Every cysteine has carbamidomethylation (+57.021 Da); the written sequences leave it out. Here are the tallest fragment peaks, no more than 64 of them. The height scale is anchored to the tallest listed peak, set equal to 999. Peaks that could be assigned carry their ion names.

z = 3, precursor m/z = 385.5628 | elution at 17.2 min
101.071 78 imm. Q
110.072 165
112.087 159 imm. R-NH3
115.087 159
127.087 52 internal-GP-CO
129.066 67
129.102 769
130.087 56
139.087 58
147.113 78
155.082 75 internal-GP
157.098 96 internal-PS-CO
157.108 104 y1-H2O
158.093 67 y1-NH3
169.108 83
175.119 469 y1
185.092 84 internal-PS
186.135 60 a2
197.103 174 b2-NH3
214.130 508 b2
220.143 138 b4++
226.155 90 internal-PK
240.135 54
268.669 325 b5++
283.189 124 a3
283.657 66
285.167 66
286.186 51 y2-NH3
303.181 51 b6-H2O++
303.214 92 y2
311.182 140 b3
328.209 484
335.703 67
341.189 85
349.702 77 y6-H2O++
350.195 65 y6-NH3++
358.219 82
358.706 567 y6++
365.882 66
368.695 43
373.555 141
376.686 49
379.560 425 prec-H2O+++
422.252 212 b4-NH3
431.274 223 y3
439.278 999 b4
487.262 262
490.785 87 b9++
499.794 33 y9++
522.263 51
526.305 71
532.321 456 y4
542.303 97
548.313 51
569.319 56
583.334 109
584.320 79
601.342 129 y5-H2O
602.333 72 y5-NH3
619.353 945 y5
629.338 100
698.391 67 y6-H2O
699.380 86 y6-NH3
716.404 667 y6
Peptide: RGPKPSTQKR
Match confidence: firm, 99%
Could also be: none in contention
Mods: none; Elemental formula: C48H87N19O14; Theoretical neutral mass: 1153.6680 Da; Protein match: SWI/SNF-related matrix-associated actin-dependent regulator of chromatin subfamily A member 5 (SMARCA5, O60264); Protein's organism: Homo sapiens; Residues whose order the peaks leave open: none

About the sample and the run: The sample under study is from Homo sapiens. Fragment ions were generated by HCD.